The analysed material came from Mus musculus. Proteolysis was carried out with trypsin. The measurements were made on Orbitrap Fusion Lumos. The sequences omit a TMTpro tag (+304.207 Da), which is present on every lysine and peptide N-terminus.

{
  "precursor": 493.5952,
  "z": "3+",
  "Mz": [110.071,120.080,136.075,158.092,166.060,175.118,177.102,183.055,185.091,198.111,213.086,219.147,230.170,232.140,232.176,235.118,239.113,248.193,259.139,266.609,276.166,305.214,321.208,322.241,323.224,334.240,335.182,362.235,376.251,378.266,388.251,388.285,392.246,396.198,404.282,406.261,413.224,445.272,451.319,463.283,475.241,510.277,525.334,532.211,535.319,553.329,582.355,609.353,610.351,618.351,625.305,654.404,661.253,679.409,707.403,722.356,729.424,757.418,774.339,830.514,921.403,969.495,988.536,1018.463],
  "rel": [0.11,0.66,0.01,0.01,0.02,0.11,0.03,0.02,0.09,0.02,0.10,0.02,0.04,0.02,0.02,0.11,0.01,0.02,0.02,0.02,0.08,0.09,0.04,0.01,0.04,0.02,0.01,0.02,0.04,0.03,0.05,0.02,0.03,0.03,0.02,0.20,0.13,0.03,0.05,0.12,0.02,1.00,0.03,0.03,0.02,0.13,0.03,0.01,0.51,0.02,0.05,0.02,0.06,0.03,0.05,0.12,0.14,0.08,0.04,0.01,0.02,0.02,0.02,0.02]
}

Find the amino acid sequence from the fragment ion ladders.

Neutral mass 1477.764 Da (precursor m/z 493.5952, 3+).

With water plus a proton (19.018) as the starting point, the y ladder from the C-terminus reads:
y1 175.118: +156.100 = R
y2 276.166: +101.048 = T
y3 413.224: +137.058 = H
y4 510.277: +97.053 = P
y5 625.305: +115.028 = D
y6 722.356: +97.051 = P
Last y -> MH+ (whole peptide): 756.42 = a gap that this step does not resolve

The b series is read from the N-terminus and starts from a proton (1.007):
b1 406.261: +405.254 = T with the terminal +304.21
b2 553.329: +147.068 = F
b3 610.351: +57.022 = G
b4 757.418: +147.067 = F
b6 969.495: +212.077 = tentatively D + P, order unknown

The assignment is TFGFPDPHTR, and calculation gives its mass as 1477.764 Da.

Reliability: 0.99
What each peak is: H immonium = 110.07, F immonium = 120.08, y1-NH3 = 158.09, y1 = 175.12, int PD-CO = 185.09, y3-H2O²⁺ = 198.11, int PD = 213.09, int PH = 235.12, int HT = 239.11, y2-NH3 = 259.14, y2 = 276.17, tag ion = 305.21, a1 = 378.27, y3-NH3 = 396.20, b1 = 406.26, y3 = 413.22, y4 = 510.28, a2 = 525.33, b2-H2O = 535.32, b2 = 553.33, a3 = 582.36, b3 = 610.35, y5 = 625.31, y6 = 722.36, a4 = 729.42, b4 = 757.42, b6 = 969.50